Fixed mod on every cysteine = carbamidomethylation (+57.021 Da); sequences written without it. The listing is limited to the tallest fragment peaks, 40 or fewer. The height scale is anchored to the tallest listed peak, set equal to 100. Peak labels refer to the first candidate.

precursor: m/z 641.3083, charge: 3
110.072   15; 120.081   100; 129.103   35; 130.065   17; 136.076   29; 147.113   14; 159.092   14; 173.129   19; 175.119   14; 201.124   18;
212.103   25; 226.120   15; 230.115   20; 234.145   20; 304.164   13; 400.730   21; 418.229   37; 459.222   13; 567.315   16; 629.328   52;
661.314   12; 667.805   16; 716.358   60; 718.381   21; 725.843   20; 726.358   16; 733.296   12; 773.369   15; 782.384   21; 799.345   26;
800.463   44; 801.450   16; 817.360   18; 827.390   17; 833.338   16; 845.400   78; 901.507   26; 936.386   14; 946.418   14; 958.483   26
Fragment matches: y(1) = 147.113, y(2) = 234.145, y(4) = 418.229, y(6) = 629.328, y(7) = 716.358, y(8) = 845.400, y(9) = 958.483, y(14)^2 = 782.384, b(2) = 230.115, b(7) = 817.360, y(1)-H2O = 129.103, y(8)-H2O = 827.390, y(14)-H2O^2 = 773.369, b(2)-H2O = 212.103, b(7)-H2O = 799.345, b(8)-H2O = 946.418, int. IS-CO = 173.129, int. IS = 201.124, immonium F = 120.081
Matches:
1. TQEEEISFLESPNPSSK, 99%
Mods: none | Error: +4.1 ppm | Species: Mus musculus | Observed mass: 1920.903 Da | Order taken from the database: T1-Q2, E4-S7, P12-N13, P14-S15

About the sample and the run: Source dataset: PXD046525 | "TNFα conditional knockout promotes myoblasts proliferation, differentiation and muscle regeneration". The sample was taken from Mus musculus. Sample details: material: primary myoblasts; genotype: floxed control (Tnf flox); time: 2 days differentiation; extract: cytoplasmic protein fraction. Protein cleavage by trypsin. Instrument used: Orbitrap Exploris 480. Fragmentation used: HCD.